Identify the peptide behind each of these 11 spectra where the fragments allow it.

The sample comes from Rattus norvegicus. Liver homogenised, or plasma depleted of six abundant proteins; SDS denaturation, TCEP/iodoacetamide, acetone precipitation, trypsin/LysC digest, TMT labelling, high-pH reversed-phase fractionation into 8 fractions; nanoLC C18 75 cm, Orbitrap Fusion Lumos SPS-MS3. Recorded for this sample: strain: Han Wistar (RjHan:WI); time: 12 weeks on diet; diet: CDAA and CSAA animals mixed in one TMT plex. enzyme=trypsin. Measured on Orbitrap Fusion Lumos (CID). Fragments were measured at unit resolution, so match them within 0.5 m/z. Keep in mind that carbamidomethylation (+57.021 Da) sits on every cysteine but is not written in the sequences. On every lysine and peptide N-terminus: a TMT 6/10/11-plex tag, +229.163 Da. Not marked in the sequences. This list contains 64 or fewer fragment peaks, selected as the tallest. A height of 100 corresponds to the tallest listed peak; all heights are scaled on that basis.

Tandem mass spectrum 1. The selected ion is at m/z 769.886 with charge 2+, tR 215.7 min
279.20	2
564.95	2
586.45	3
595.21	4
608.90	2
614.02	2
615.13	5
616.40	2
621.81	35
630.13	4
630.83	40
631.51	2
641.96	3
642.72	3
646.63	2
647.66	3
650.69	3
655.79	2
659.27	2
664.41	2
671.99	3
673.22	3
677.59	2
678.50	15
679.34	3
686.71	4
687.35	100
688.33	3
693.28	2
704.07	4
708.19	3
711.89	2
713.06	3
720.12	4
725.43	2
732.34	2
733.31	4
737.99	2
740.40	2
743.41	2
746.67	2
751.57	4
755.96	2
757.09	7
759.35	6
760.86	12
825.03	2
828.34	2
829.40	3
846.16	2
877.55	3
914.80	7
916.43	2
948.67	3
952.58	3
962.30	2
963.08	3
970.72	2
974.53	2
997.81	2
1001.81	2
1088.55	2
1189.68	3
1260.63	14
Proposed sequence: EVDWSQNTAIF
ID confidence: good, 90%
Theoretical neutral mass: 1537.7616 Da | Matched intensity: 11% | Backbone bonds with an ion: 6 of 10 | Specificity: one end was not made by the enzyme
Marked peaks:
279.20: y(2)
693.28: y(6)
759.35: b(4)
760.86: precursor-H2O^2+
974.53: b(6)
1088.55: b(7)
1189.68: b(8)
1260.63: b(9)

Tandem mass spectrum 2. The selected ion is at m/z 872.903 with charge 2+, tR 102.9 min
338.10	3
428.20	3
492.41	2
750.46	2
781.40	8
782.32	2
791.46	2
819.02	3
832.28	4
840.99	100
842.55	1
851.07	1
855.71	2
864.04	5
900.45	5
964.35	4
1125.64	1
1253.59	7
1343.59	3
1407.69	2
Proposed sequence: M[+15.9949]DATANDITNDRY
ID confidence: good, 85%
Theoretical neutral mass: 1743.7937 Da | Matched intensity: 21% | Backbone bonds with an ion: 3 of 12 | Specificity: one end was not made by the enzyme
Marked peaks:
338.10: y(2)
781.40: y(6)
782.32: y(6) isotope
832.28: b(6)-NH3
864.04: precursor-H2O^2+
964.35: b(7)
1253.59: y(11)
1407.69: b(11)

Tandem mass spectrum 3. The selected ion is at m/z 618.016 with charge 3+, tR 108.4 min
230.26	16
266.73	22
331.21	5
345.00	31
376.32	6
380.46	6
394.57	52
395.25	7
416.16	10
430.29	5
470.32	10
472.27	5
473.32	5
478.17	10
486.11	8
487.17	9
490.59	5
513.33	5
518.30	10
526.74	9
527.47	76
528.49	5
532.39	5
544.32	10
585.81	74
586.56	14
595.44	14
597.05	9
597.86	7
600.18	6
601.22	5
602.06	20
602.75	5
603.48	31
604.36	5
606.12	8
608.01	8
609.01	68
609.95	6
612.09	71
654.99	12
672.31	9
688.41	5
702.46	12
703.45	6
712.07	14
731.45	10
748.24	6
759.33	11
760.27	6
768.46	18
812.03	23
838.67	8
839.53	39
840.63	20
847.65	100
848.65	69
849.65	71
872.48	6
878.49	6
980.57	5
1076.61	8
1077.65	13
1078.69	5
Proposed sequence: SLNAGSLTMSEKR
ID confidence: firm, 99%
Theoretical neutral mass: 1851.0290 Da | Matched intensity: 26% | Backbone bonds with an ion: 10 of 12 | Specificity: one end was not made by the enzyme
Marked peaks:
266.73: y(2)^2+
331.21: y(3)^2+
380.46: b(6)^2+
394.57: y(8)^3+
430.29: b(2)
487.17: b(8)^2+
532.39: y(2)
544.32: b(3)
612.09: precursor-H2O^3+
654.99: y(10)^2+
672.31: b(5)
712.07: y(11)^2+
759.33: b(6)
760.27: b(6) isotope
768.46: y(12)^2+
839.53: b(12)^2+
872.48: b(7)
980.57: y(6)

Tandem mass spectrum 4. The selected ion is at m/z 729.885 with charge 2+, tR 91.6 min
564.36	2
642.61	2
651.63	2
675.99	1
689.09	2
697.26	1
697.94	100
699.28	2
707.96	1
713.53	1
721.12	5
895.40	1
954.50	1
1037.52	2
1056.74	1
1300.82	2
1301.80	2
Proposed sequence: QM[+15.9949]NFETSK
ID confidence: tentative, 55%
Marked peaks:
564.36: y(3)
721.12: precursor-H2O^2+
895.40: b(5)

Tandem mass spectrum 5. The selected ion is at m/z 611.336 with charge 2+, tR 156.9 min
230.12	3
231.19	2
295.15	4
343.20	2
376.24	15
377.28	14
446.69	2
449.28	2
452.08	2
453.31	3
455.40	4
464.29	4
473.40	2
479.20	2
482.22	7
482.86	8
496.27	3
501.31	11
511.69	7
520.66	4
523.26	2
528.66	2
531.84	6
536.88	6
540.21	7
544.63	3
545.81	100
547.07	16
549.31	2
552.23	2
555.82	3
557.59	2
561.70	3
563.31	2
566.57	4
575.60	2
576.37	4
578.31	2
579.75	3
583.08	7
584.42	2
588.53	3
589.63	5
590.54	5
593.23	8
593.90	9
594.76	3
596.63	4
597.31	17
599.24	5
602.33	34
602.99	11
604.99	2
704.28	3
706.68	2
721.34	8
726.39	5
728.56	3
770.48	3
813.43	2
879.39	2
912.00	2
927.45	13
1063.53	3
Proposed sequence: LGTPQSNYL
ID confidence: firm, 98%
Theoretical neutral mass: 1220.6604 Da | Matched intensity: 21% | Backbone bonds with an ion: 5 of 8 | Specificity: one end was not made by the enzyme
Marked peaks:
295.15: y(2)
343.20: b(1)
479.20: y(4)-NH3
496.27: y(4)
501.31: b(3)
602.33: precursor-H2O^2+
704.28: y(6)-NH3
721.34: y(6)
726.39: b(5)
813.43: b(6)
879.39: y(8)
927.45: b(7)

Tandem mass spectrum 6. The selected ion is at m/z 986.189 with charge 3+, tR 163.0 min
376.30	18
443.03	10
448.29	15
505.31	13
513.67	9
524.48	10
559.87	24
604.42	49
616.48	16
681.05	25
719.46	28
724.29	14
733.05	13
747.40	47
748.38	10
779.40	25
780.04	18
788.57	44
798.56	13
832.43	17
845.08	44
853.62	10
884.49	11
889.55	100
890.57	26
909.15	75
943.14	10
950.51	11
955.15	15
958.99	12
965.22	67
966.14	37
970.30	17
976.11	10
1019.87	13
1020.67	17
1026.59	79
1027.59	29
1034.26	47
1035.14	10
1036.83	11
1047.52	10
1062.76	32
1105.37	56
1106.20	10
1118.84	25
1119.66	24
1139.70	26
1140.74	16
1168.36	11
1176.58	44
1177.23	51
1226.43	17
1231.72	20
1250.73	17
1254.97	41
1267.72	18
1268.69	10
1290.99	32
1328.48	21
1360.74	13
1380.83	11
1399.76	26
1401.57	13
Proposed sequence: AFPSDHYAIESQIQLHGLDVEK as its M+1 isotope
ID confidence: firm, 99%
Theoretical neutral mass: 2954.5544 Da | Matched intensity: 73% | Backbone bonds with an ion: 19 of 21
Marked peaks:
376.30: y(1)
443.03: b(6)^2+
448.29: b(2)
505.31: y(2)
524.48: b(7)^2+
559.87: b(8)^2+
604.42: y(3)
616.48: b(9)^2+
681.05: b(10)^2+
719.46: y(4)
724.29: b(11)^2+
747.40: b(5)
748.38: b(5) isotope
788.57: b(12)^2+
798.56: y(12)^2+
832.43: y(5)
845.08: b(13)^2+
884.49: b(6)
889.55: y(6)
890.57: y(6) isotope
909.15: b(14)^2+
955.15: y(15)^2+
1026.59: y(7)
1027.59: y(7) isotope
1034.26: b(16)^2+
1036.83: y(16)^2+
1047.52: b(7)
1062.76: b(17)^2+
1105.37: y(17)^2+
1139.70: y(8)
1140.74: y(8) isotope
1176.58: b(19)^2+
1226.43: b(20)^2+
1231.72: b(9)
1250.73: y(9)-NH3
1254.97: y(20)^2+
1267.72: y(9)
1268.69: y(9) isotope
1290.99: b(21)^2+
1328.48: y(21)^2+
1360.74: b(10)
1380.83: y(10)

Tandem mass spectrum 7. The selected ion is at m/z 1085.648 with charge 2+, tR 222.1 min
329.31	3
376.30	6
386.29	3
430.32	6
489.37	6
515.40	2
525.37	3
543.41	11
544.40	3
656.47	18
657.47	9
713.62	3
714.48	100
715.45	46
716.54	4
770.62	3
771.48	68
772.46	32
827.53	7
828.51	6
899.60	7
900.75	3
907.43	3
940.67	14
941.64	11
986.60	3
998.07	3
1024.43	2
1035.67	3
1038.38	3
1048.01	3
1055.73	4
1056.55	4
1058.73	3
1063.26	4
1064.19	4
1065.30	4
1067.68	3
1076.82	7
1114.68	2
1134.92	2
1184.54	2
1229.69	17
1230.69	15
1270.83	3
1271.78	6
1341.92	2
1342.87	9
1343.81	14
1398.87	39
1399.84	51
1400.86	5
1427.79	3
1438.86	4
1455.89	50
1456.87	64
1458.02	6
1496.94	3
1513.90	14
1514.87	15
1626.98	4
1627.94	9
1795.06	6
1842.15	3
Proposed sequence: VTILN[+0.9840]GASQDLIPQLK as its M+1 isotope
ID confidence: good, 90%
Theoretical neutral mass: 2168.2822 Da | Matched intensity: 69% | Backbone bonds with an ion: 14 of 15
Marked peaks:
329.31: b(1)
376.30: y(1)
430.32: b(2)
489.37: y(2)
515.40: a(3)
525.37: b(3)-H2O
543.41: b(3)
544.40: b(3) isotope
656.47: b(4)
657.47: b(4) isotope
714.48: y(4)
715.45: y(4) isotope
771.48: b(5)
772.46: b(5) isotope
827.53: y(5)
828.51: b(6)
899.60: b(7)
900.75: b(7) isotope
940.67: y(6)
986.60: b(8)
1055.73: y(7)
1114.68: b(9)
1229.69: b(10)
1230.69: b(10) isotope
1270.83: y(9)
1341.92: y(10)
1342.87: b(11)
1398.87: y(11)
1427.79: a(12)
1438.86: b(12)-NH3
1455.89: b(12)
1496.94: y(12)-NH3
1513.90: y(12)
1514.87: y(12) isotope
1626.98: y(13)

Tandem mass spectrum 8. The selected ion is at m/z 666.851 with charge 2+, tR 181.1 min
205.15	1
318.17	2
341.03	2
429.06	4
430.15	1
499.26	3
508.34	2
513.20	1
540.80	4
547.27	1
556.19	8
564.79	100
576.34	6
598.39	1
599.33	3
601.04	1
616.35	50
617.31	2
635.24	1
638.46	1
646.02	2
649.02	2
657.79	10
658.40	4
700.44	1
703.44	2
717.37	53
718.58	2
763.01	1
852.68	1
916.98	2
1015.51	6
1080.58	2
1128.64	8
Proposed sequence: EASVTPSNLW
ID confidence: firm, 99%
Theoretical neutral mass: 1331.6924 Da | Matched intensity: 45% | Backbone bonds with an ion: 3 of 9 | Specificity: one end was not made by the enzyme
Marked peaks:
318.17: y(2)
499.26: b(3)-H2O
616.35: y(5) or b(4)
657.79: precursor-H2O^2+
717.37: y(6)
1015.51: b(8)
1128.64: b(9)

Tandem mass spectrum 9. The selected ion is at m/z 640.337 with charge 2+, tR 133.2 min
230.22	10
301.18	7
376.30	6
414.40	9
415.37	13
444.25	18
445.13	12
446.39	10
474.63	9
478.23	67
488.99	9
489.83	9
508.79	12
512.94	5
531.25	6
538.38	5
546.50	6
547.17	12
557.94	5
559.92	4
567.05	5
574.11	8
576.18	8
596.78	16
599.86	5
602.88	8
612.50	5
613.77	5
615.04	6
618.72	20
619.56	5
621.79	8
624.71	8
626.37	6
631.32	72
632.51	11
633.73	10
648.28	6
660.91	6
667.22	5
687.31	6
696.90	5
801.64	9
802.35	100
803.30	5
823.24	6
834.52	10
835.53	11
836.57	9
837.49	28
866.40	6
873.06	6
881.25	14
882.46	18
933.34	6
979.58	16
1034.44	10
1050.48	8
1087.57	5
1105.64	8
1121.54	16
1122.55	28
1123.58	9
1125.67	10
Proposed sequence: ALCLDMTAR
ID confidence: firm, 99%
Theoretical neutral mass: 1278.6627 Da | Matched intensity: 41% | Backbone bonds with an ion: 8 of 8 | Specificity: one end was not made by the enzyme
Marked peaks:
301.18: b(1)
414.40: b(2)
478.23: y(4)
574.11: b(3)
576.18: y(5)-NH3
631.32: precursor-H2O^2+
687.31: b(4)
802.35: b(5)
803.30: b(5) isotope
866.40: y(7)
933.34: b(6)
979.58: y(8)
1034.44: b(7)
1087.57: b(8)-H2O
1105.64: b(8)

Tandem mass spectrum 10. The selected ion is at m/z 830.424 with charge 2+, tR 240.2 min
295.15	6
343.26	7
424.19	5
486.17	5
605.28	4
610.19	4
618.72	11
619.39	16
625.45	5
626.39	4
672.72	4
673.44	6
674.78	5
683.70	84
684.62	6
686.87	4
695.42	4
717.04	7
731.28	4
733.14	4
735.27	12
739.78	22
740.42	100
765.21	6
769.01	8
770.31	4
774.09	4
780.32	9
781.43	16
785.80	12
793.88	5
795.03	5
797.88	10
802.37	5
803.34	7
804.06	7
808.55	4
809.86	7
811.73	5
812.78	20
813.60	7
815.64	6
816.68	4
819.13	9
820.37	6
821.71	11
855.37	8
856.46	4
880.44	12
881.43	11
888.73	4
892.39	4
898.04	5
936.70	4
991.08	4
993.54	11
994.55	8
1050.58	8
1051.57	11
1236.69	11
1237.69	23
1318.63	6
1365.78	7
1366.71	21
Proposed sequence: ISYTGELGWELY
ID confidence: good, 90%
Theoretical neutral mass: 1658.8395 Da | Matched intensity: 15% | Backbone bonds with an ion: 6 of 11 | Specificity: one end was not made by the enzyme
Marked peaks:
295.15: y(2)
343.26: b(1)
424.19: y(3)
610.19: y(4)
780.32: y(6)
821.71: precursor-H2O^2+
880.44: b(6)
993.54: b(7)
994.55: b(7) isotope
1050.58: b(8)
1236.69: b(9)
1365.78: b(10)

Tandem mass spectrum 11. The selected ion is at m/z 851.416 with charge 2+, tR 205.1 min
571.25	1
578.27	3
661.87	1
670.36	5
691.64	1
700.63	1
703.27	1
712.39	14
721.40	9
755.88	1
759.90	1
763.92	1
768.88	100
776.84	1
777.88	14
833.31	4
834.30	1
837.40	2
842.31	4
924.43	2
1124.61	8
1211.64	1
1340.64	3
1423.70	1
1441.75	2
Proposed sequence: SEDYLSSISETIQ[+0.9840]
ID confidence: good, 90%
Theoretical neutral mass: 1700.8195 Da | Matched intensity: 14% | Backbone bonds with an ion: 6 of 12
Marked peaks:
578.27: y(5)
837.40: b(5)
842.31: precursor-H2O^2+
924.43: b(6)
1124.61: b(8)
1211.64: b(9)
1340.64: b(10)
1423.70: b(11)-H2O
1441.75: b(11)